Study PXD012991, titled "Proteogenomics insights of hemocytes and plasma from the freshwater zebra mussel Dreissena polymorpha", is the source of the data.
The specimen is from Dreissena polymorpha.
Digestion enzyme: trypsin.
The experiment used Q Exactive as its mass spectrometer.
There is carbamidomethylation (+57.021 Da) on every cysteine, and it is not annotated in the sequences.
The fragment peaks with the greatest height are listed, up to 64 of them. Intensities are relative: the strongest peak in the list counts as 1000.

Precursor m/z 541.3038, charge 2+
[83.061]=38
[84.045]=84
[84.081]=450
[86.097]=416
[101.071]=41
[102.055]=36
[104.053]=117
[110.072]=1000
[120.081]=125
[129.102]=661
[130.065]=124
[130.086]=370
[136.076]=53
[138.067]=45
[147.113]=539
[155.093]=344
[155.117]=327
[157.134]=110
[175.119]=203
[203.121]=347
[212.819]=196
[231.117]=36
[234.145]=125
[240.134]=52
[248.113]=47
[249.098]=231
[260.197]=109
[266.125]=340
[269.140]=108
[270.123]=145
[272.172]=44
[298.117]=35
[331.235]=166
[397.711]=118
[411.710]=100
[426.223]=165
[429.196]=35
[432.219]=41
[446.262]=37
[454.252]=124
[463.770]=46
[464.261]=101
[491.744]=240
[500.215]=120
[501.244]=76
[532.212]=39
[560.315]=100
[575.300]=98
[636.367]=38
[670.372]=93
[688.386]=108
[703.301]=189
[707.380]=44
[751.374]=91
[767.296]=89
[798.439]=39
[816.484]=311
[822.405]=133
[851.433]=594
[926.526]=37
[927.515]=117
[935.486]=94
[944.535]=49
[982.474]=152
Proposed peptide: HQKLEDALK
Assignment confidence: confident, 99%
Elemental formula: C47H80N14O15; Calculated mass: 1080.5928 Da; Precursor error: +0.3 ppm; Backbone bonds with an ion: 8 of 8; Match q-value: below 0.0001; Stretches of unproven order: none
Fragment matches:
[83.061]=38 ?
[84.045]=84 imm(E-H2O)
[84.081]=450 imm(K-NH3)
[86.097]=416 imm(L/I)
[101.071]=41 imm(Q)
[102.055]=36 imm(E)
[104.053]=117 ?
[110.072]=1000 imm(H)
[120.081]=125 ?
[129.102]=661 y1-H2O
[130.065]=124 ?
[130.086]=370 y1-NH3
[136.076]=53 ?
[138.067]=45 ?
[147.113]=539 y1
[155.093]=344 ?
[155.117]=327 ?
[157.134]=110 ?
[175.119]=203 ?
[203.121]=347 ?
[212.819]=196 ?
[231.117]=36 ?
[234.145]=125 ?
[240.134]=52 ?
[248.113]=47 b2-H2O
[249.098]=231 b2-NH3
[260.197]=109 y2
[266.125]=340 b2
[269.140]=108 ?
[270.123]=145 ?
[272.172]=44 ?
[298.117]=35 ?
[331.235]=166 y3
[397.711]=118 ?
[411.710]=100 b7^2
[426.223]=165 ?
[429.196]=35 internal LEDA
[432.219]=41 ?
[446.262]=37 y4
[454.252]=124 ?
[463.770]=46 y8-H2O^2
[464.261]=101 y8-NH3^2
[491.744]=240 ?
[500.215]=120 ?
[501.244]=76 ?
[532.212]=39 ?
[560.315]=100 ?
[575.300]=98 y5
[636.367]=38 ?
[670.372]=93 y6-H2O
[688.386]=108 y6
[703.301]=189 ?
[707.380]=44 ?
[751.374]=91 b6
[767.296]=89 ?
[798.439]=39 ?
[816.484]=311 y7
[822.405]=133 b7
[851.433]=594 ?
[926.526]=37 y8-H2O
[927.515]=117 y8-NH3
[935.486]=94 b8
[944.535]=49 y8
[982.474]=152 ?